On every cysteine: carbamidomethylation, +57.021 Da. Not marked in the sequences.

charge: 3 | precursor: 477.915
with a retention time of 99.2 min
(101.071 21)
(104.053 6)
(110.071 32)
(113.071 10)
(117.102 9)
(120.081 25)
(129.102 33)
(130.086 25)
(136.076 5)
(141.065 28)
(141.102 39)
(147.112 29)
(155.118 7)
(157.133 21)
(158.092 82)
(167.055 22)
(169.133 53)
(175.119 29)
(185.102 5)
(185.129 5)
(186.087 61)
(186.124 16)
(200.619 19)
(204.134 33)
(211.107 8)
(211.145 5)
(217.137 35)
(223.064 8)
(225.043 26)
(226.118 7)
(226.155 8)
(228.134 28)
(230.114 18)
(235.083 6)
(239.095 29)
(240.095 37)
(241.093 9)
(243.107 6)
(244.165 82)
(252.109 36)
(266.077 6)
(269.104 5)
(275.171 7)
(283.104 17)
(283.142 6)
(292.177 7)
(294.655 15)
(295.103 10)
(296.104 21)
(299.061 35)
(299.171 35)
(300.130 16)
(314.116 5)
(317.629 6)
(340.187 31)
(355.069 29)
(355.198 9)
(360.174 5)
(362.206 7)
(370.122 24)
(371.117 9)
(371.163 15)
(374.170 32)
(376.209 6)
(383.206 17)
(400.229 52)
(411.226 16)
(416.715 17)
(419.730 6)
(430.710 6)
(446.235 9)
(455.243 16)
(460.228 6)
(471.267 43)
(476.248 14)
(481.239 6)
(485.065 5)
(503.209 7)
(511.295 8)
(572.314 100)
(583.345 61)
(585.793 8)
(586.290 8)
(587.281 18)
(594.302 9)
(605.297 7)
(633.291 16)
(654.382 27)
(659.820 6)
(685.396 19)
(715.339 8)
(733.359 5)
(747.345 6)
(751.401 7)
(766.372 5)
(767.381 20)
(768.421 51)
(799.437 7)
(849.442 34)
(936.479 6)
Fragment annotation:
  175.119 y1 +R
  400.229 y3 +PQ
  200.619 y3 2+
  471.267 y4 +A
  572.314 y5 +T
  685.396 y6 +I
  799.437 y7 +N
  594.302 y10 2+ +HNH
  659.820 y11 2+ +M
  633.291 b5
  747.345 b6 +N
  374.170 b6 2+
  430.710 b7 2+ +I
  481.239 b8 2+ +T
  158.092 y1-NH3
  383.206 y3-NH3
  585.793 y10-NH3 2+
  217.137 a2
  605.297 a5
  503.209 int HNHN
  101.071 Q immonium
  104.053 M immonium
  110.071 H immonium
  586.290 y10-NH3 2+ isotope
Peptide matches:
1. LMHNHNITAPQR, 0.99
Mods: none; Calculated monoisotopic mass: 1430.7201 Da; Matched intensity: 29%; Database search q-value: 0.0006; Neutral mass: 1430.723 Da; Residues the ladder does not order: H3-H5, P10-Q11

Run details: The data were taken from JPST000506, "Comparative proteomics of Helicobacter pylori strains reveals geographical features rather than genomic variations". Conditions of this sample: organism: Helicobacter pylori. Enzyme: trypsin.